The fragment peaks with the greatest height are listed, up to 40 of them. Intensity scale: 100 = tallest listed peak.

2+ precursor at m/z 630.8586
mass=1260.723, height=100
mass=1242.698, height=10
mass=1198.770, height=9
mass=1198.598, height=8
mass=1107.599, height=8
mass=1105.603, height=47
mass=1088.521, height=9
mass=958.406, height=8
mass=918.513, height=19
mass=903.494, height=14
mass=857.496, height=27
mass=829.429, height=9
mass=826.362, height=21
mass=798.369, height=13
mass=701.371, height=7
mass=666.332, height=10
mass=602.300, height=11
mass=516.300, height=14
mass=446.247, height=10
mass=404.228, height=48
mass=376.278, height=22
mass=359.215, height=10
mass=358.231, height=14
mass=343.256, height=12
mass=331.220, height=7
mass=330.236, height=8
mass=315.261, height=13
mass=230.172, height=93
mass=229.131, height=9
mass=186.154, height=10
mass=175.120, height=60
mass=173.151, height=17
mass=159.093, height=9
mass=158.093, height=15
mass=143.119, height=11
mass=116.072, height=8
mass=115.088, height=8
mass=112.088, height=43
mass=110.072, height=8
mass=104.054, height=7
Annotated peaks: {"R-NH3 immonium": 112.088, "y1-NH3+": 158.093, "y1+": 175.120, "y2-NH3+": 229.131, "tag ion": 230.172, "a1+": 330.236, "b1+": 358.231, "y4+": 404.228, "b3+": 516.300, "b6+": 857.496, "y9+": 903.494, "precursor+": 1260.723}
Best match: (+229.16)-QSAILDSAAR, probable
Calculated monoisotopic mass: 1259.7037 Da
Error: -0.8 ppm
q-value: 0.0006
Protein match: RsmB/NOP family class I SAM-dependent RNA methyltransferase (sun1, Q0K7A5)
Position in protein: 377-386
Protein's organism: Cupriavidus necator
Observed mass: 1259.703 Da
Residues whose order the peaks leave open: S2-A3, I4-D6, S7-A9

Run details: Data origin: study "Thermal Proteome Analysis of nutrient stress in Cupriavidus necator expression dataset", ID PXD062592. Organism(s): Cupriavidus necator H16. Peptides were generated by digestion with trypsin. Recorded on Q Exactive. Note that fragments of known charge are reported as if singly charged.